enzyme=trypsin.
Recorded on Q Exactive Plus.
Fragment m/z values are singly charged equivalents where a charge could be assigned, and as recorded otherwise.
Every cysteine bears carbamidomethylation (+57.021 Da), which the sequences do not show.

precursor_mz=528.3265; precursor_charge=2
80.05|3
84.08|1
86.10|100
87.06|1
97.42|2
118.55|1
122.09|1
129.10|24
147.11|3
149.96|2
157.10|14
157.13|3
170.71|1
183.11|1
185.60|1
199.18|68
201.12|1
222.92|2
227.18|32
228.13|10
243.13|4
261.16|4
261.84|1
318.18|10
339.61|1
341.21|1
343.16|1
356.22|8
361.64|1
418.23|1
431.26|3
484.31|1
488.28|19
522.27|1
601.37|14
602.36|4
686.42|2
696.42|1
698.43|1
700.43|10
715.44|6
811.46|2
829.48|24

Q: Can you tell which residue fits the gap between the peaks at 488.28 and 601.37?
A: The spacing comes out at 113.09. That corresponds to leucine or isoleucine (L/I), residue mass 113.08.

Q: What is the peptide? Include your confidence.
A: LLEVLGIGNK [99%]

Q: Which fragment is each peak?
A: immonium K-NH3 84.08; immonium L/I 86.10; immonium N 87.06; y1-H2O 129.10; y1 147.11; a2 199.18; b2 227.18; int GIG 228.13; int LE 243.13; y2 261.16; y3 318.18; b3 356.22; y4 431.26; y5 488.28; y6 601.37; y7 700.43; y8-H2O 811.46; y8 829.48

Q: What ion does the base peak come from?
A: Ion: immonium L/I. m/z: 86.10. Corresponds to the immonium ion of leucine or isoleucine.